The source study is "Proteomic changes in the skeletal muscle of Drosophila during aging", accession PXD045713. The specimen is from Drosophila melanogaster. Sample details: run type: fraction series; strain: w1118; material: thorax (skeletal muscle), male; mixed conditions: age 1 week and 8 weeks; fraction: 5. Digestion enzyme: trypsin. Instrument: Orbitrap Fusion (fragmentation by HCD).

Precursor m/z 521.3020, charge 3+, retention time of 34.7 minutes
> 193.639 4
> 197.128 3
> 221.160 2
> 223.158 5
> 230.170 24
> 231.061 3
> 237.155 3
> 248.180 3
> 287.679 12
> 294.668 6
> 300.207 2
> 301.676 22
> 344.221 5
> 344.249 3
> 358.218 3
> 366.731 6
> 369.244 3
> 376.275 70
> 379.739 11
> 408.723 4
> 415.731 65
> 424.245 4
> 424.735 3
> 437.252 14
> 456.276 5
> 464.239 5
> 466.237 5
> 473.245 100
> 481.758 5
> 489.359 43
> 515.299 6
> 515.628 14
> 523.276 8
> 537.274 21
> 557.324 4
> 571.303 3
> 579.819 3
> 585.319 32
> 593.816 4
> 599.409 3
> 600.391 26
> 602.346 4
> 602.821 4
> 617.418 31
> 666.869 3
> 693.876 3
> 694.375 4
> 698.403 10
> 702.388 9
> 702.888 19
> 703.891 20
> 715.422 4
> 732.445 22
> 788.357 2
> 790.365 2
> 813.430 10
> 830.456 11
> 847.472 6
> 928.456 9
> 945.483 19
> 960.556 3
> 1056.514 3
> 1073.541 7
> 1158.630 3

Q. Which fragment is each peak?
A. 376.275 [y1] | 489.359 [y2] | 617.418 [y3] | 732.445 [y4] | 366.731 [y4 2+] | 602.346 [y8 2+] | 830.456 [b5] | 945.483 [b6] | 1073.541 [b7] | 599.409 [y3-H2O] | 600.391 [y3-NH3] | 715.422 [y4-NH3] | 358.218 [y4-NH3 2+] | 571.303 [b3-NH3] | 813.430 [b5-NH3] | 928.456 [b6-NH3] | 1056.514 [b7-NH3] | 515.299 [prec-H2O 3+] | 515.628 [prec-NH3 3+] | 230.170 [cleaved tag]

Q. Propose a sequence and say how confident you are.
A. (+229.16)-EQTLEDQLK(+229.16) - 0.90

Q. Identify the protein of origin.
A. Microsomal triacylglycerol transfer protein (Mtp, Q9VIH3), residues 287 to 295.

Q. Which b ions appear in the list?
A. b5, b6 and b7.

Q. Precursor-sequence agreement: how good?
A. m/z (calc) = 521.2994; error = +4.9 ppm.

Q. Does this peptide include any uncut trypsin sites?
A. No.